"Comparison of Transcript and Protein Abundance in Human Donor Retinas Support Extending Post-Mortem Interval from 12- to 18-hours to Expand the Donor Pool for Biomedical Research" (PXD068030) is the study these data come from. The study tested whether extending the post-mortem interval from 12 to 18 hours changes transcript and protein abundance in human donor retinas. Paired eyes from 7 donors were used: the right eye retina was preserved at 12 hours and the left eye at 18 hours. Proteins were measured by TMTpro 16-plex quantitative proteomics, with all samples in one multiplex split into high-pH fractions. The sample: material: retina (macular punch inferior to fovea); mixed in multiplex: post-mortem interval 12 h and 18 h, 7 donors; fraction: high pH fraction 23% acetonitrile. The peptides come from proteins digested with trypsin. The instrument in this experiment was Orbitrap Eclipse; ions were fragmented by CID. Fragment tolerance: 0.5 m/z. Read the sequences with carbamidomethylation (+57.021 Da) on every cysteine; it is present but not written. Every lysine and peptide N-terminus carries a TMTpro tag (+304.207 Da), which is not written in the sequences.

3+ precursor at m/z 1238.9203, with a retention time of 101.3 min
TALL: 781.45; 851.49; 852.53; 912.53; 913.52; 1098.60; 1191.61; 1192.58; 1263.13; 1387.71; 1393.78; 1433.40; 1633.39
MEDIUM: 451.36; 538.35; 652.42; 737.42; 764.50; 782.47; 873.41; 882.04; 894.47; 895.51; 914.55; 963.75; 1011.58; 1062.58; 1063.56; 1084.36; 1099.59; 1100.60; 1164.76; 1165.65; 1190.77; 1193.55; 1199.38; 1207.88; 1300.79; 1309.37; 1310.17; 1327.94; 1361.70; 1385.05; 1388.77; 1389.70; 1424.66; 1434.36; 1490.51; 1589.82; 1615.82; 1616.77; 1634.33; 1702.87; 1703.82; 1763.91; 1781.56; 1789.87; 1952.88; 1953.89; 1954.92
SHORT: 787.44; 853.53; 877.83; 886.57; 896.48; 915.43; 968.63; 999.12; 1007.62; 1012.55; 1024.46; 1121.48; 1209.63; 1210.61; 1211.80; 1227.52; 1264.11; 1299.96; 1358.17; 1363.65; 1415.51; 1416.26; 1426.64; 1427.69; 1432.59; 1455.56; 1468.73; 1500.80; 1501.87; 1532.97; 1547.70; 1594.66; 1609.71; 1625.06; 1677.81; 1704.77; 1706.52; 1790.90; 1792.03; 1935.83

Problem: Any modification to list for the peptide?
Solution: Yes: oxidation on M2.

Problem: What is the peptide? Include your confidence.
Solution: GM[+15.9949]LDNPNEPVSDLSYFDCIESVMENSK (firm)

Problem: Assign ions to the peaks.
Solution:
451.36 → y1+
538.35 → y2+
652.42 → y3+
737.42 → b4+
781.45 → y4+
782.47 → y4+ M+1
851.49 → b5+
852.53 → b5+ M+1
882.04 → y12++
886.57 → b14-H2O++
894.47 → y5-H2O+
895.51 → b14++ or y5-NH3+
912.53 → y5+
913.52 → y5+ M+1
963.75 → y13++
1011.58 → y6+
1012.55 → y6+ M+1
1062.58 → b7+
1098.60 → y7+
1099.59 → y7+ M+1
1121.48 → y16++
1164.76 → y17++
1191.61 → b8+
1192.58 → b8+ M+1
1209.63 → y8-H2O+
1210.61 → y8-NH3+
1211.80 → y8-NH3+ M+1
1227.52 → y8+
1309.37 → b20++
1387.71 → b10+
1388.77 → b10+ M+1
1432.59 → y22++
1500.80 → y10+
1547.70 → y24++
1589.82 → b12+
1615.82 → y11+
1616.77 → y11+ M+1
1702.87 → b13+
1703.82 → b13+ M+1
1789.87 → b14+
1790.90 → b14+ M+1
1935.83 → b15-NH3+
1952.88 → b15+
1953.89 → b15+ M+1

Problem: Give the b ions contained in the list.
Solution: b4, b5, b7, b8, b10, b12, b13, b14, b15 and b20.

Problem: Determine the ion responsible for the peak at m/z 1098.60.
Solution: m/z 1098.60 is due to y7+, that is, the last 7 residues (SVMENSK), charge 1+.

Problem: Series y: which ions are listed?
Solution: y1, y2, y3, y4, y5, y6, y7, y8, y10, y11, y12, y13, y16, y17, y22 and y24.

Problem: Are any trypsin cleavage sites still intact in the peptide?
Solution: Missed cleavages: none.